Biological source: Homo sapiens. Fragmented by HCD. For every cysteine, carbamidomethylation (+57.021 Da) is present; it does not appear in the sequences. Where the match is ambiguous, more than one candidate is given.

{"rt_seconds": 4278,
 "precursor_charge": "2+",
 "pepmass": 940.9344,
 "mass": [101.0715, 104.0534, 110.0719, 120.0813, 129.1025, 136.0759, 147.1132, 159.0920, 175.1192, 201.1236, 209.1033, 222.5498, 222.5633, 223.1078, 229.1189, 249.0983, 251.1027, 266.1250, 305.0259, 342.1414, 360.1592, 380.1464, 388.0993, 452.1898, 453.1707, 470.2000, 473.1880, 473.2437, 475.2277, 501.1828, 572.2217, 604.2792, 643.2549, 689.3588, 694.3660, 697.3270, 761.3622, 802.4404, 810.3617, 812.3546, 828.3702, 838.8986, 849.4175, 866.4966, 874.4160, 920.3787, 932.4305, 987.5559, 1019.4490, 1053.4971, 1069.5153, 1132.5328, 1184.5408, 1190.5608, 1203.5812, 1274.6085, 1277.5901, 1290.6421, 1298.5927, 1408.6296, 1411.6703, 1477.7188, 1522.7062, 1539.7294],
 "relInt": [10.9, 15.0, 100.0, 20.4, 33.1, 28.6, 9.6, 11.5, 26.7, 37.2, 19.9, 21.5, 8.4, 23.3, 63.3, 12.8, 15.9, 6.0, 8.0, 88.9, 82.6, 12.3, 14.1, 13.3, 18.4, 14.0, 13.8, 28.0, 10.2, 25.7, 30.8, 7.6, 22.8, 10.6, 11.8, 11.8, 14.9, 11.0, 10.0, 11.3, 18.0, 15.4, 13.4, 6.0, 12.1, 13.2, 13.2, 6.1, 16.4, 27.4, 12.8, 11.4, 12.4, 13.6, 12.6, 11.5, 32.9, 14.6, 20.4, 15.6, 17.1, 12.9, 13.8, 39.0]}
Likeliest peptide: DLMLMSHLQDNIQHAD (prob. 99%)
Molecular formula: C78H125N23O27S2
Intensity explained: 62%
Bond coverage: 13 of 15
Peaks accounted for:
* 101.0715 = imm Q
* 104.0534 = imm M
* 110.0719 = imm H
* 201.1236 = a2
* 209.1033 = HA internal
* 229.1189 = b2
* 266.1250 = QH internal
* 342.1414 = y3
* 360.1592 = b3
* 452.1898 = y4-H2O
* 453.1707 = y4-NH3
* 470.2000 = y4
* 473.2437 = b4
* 604.2792 = b5
* 697.3270 = y6
* 761.3622 = y13++
* 810.3617 = b7-H2O
* 812.3546 = y7
* 828.3702 = b7
* 838.8986 = b14++
* 874.4160 = b15++
* 932.4305 = precursor-NH3++
* 1053.4971 = y9
* 1069.5153 = b9
* 1184.5408 = b10
* 1190.5608 = y10
* 1277.5901 = y11
* 1298.5927 = b11
* 1408.6296 = y12
* 1411.6703 = b12
* 1522.7062 = b13-NH3
* 1539.7294 = b13